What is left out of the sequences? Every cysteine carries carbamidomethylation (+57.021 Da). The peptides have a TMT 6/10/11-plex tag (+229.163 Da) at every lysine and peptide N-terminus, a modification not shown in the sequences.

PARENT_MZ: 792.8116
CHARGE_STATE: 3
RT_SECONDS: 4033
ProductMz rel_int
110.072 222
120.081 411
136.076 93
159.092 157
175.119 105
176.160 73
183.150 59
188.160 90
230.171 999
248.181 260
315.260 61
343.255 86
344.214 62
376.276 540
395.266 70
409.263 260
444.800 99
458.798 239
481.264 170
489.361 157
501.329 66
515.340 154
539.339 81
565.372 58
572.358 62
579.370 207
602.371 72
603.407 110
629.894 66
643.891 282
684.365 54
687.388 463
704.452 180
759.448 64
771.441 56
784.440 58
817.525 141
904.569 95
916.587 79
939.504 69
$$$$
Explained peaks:
376.276,y1
489.361,y2
603.407,y3
704.452,y4
904.569,y6
817.525,b3
409.263,b3 2+
916.587,b4
458.798,b4 2+
515.340,b5 2+
579.370,b6 2+
643.891,b7 2+
344.214,y4-NH3 2+
771.441,b9-H2O 2+
159.092,W immonium
230.171,cleaved tag
Proposed sequence: TKEVIQEWSLTNIK
Posterior probability: 0.99
Modified residues: only the fixed ones
Error: +4.1 ppm
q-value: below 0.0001
Measured neutral mass: 2375.413 Da
Stretches of unproven order: T1-E3, S9-L10

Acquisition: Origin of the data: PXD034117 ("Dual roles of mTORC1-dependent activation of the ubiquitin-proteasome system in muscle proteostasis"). The sample was obtained from Mus musculus. Sample conditions: material: skeletal muscle. Digested with trypsin. These spectra were measured on Q Exactive HF.